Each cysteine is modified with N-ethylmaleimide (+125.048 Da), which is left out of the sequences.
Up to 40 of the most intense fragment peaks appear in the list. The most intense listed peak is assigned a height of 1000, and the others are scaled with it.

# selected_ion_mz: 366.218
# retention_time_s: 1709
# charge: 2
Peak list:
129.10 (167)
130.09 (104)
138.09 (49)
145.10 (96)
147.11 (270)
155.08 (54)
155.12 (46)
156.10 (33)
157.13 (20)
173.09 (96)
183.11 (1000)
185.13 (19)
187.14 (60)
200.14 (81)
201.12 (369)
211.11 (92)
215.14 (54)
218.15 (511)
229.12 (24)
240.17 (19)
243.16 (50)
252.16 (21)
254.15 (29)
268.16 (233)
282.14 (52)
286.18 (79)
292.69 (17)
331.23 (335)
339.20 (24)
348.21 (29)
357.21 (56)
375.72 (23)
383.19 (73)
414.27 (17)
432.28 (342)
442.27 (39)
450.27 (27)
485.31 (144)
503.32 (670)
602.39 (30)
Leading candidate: EVATLAK
Reliability: high, 99%
Modified residues: none | Chemical formula: C32H58N8O11 | Theoretical neutral mass: 730.4225 Da | Cleavages seen: 6 of 6 | Termini: one end was not made by the enzyme | Order not fixed by the main ion series: none
Matched peaks: y_5 = 503.32, y_2 = 218.15, a_2 = 201.12, y_4 = 432.28, y_3 = 331.23, y_1 = 147.11, internal ATL-H2O = 268.16, y_1-H2O = 129.10, y_5-H2O = 485.31, y_1-NH3 = 130.09, internal AT-CO = 145.10, internal AT = 173.09, b_2-H2O = 211.11, y_2-H2O = 200.14, internal ATL = 286.18, b_4-H2O = 383.19, internal TL-CO = 187.14, precursor-H2O++ = 357.21, internal TL = 215.14, internal AT-H2O = 155.08, b_3-H2O = 282.14, y_5-H2O++ = 243.16, y_6 = 602.39, b_2 = 229.12, y_5++ = 252.16, internal LA-CO = 157.13, internal LA = 185.13, y_4-H2O = 414.27, y_6-H2O++ = 292.69

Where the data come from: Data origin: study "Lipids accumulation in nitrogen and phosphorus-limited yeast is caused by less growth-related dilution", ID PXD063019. The study covers Yarrowia lipolytica and Rhodotorula toruloides. Conditions of this sample: strain: IFO0880; material: cells; method: label-free data-dependent acquisition, Orbitrap Fusion Lumos. Peptides were generated by digestion with trypsin. Note that fragmentation was by HCD.